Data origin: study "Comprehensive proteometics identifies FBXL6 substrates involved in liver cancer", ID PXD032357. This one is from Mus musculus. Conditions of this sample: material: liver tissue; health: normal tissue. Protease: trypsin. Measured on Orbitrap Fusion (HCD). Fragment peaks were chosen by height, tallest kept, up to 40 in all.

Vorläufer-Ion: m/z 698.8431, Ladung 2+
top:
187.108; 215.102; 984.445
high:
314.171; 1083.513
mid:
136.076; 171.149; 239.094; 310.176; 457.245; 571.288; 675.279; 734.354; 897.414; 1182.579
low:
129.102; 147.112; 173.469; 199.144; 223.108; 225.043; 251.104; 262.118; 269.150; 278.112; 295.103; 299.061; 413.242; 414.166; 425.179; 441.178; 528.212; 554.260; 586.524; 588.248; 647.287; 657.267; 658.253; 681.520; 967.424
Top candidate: DVVVSYYNFYK [very high, 99%]
Calculated monoisotopic mass: 1395.6711 Da
Error: +0.4 ppm
Precursor neutral mass: 1395.672 Da
Order not shown by the fragments: D1-V2
Peaks accounted for: y1-H2O = 129.10, imm(Y) = 136.08, y1 = 147.11, internal-VV-CO = 171.15, a2 = 187.11, internal-VV = 199.14, b2 = 215.10, internal-SY-CO = 223.11, internal-SY = 251.10, internal-NF = 262.12, internal-YN = 278.11, y2 = 310.18, b3 = 314.17, b4 = 413.24, internal-SYY = 414.17, internal-YNF = 425.18, internal-YYN = 441.18, y3 = 457.25, internal-SYYN = 528.21, y4-NH3 = 554.26, y4 = 571.29, internal-YYNF = 588.25, y5 = 734.35, y6 = 897.41, y7-NH3 = 967.42, y7 = 984.45, y8 = 1083.51, y9 = 1182.58